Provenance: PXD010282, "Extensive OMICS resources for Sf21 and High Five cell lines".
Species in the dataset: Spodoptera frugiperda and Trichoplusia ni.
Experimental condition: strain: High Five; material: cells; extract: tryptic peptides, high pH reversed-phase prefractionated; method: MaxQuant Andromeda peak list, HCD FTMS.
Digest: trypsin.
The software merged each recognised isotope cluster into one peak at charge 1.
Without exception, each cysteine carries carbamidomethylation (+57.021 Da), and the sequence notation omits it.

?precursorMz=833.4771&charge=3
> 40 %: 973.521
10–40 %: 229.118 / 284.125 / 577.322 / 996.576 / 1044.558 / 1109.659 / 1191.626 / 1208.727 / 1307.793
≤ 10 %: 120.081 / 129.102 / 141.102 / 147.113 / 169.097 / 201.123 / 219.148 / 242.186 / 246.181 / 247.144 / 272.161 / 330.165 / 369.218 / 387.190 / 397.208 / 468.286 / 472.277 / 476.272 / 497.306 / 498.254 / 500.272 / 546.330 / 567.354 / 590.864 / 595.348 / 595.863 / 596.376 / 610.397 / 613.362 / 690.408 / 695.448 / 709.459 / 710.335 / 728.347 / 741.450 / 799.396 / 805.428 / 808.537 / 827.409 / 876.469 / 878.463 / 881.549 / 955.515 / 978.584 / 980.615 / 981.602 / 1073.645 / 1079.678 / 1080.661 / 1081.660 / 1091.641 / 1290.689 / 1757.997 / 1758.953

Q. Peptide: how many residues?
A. 24 residues in total.

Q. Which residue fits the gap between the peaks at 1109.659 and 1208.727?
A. The observed gap, 99.068, agrees with the residue mass of valine (V), 99.068.

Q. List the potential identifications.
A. VETGILKPGTIVVFAPAN[Deamidated]ITTEVK (firm, 99%)

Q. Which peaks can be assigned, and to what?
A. y1 at 147.11 | y2 at 246.18 | y4 at 476.27 | y5 at 577.32 | y6 at 690.41 | y7 at 805.43 | y8 at 876.47 | y9 at 973.52 | y10 at 1044.56 | y11 at 1191.63 | y12 at 1290.69 | b2 at 229.12 | b3 at 330.17 | b4 at 387.19 | b5 at 500.27 | b6 at 613.36 | b7 at 741.45 | b10 at 996.58 | b11 at 1109.66 | b12 at 1208.73 | b13 at 1307.79 | y1-H2O at 129.10 | y9-H2O at 955.52 | b6-H2O at 595.35 | b11-H2O at 1091.64 | b11-H2O++ at 546.33 | b12-H2O++ at 595.86 | a2 at 201.12 | a5 at 472.28 | a11 at 1081.66 | int. AP-CO at 141.10 | int. AP at 169.10 | int. VF-CO at 219.15 | int. LK at 242.19 | int. VF at 247.14 | int. TGI at 272.16 | int. PAN[Deamidated] at 284.13 | int. PAN[Deamidated]I at 397.21 | int. PAN[Deamidated]IT at 498.25 | int. PGTIVV at 567.35 | Imm-F at 120.08

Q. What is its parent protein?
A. Elongation factor 1-alpha (Q26487, Spodoptera frugiperda), residues 253 to 276; number of other genes with the same peptide: 4.

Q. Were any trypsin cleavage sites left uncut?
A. No, none.

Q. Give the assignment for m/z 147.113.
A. The peak at m/z 147.113 is assigned to y1, which represents the last residue (K), charge 1+.

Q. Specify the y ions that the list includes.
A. y1, y2, y4, y5, y6, y7, y8, y9, y10, y11 and y12.